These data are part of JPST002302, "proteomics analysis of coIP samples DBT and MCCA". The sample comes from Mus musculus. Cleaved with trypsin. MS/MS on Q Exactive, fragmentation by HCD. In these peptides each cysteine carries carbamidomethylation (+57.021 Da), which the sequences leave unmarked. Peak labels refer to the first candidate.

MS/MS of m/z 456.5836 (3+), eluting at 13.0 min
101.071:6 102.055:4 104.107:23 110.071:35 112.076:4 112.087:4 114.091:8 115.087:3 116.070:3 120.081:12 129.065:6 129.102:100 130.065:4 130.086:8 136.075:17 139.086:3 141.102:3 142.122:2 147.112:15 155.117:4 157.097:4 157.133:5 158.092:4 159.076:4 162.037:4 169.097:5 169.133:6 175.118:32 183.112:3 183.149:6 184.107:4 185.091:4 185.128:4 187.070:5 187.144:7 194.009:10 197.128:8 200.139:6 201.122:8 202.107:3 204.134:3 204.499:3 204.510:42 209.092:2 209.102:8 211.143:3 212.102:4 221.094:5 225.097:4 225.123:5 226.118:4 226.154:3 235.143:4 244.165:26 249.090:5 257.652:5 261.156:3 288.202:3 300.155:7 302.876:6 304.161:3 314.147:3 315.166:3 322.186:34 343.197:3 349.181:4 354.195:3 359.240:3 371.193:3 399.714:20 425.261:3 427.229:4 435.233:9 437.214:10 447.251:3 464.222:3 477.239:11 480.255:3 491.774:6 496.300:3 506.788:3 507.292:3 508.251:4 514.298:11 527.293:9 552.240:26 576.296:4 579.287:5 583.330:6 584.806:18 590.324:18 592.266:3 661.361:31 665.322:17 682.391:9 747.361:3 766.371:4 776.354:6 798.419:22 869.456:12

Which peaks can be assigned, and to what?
[(175.12, "y1+"), (349.18, "y3+"), (477.24, "y4+"), (590.32, "y5+"), (661.36, "y6+"), (798.42, "y7+"), (399.71, "y7++"), (869.46, "y8+"), (435.23, "y8++"), (491.77, "y9++"), (527.29, "y10++"), (584.81, "y11++"), (200.14, "b2+"), (315.17, "b3+"), (354.20, "b7++"), (158.09, "y1-NH3+"), (576.30, "y11-NH3++"), (183.11, "b2-NH3+"), (185.09, "b4-NH3++"), (300.16, "internal-N(deam)AL"), (322.19, "internal-LAH"), (371.19, "internal-N(deam)ALA"), (101.07, "imm Q"), (110.07, "imm H"), (112.09, "imm R-NH3")]

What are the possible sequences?
AKN(deam)ALAHALQSSR
Confidence in the match: 0.99
Could also be: none

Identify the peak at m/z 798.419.
m/z 798.419, ion y7+, the last 7 residues (HALQSSR), charge 1+.

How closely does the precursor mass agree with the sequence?
Expected m/z 456.5845; deviation -2.0 ppm.

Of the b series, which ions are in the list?
b2, b3 and b7.

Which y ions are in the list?
y1, y3, y4, y5, y6, y7, y8, y9, y10 and y11.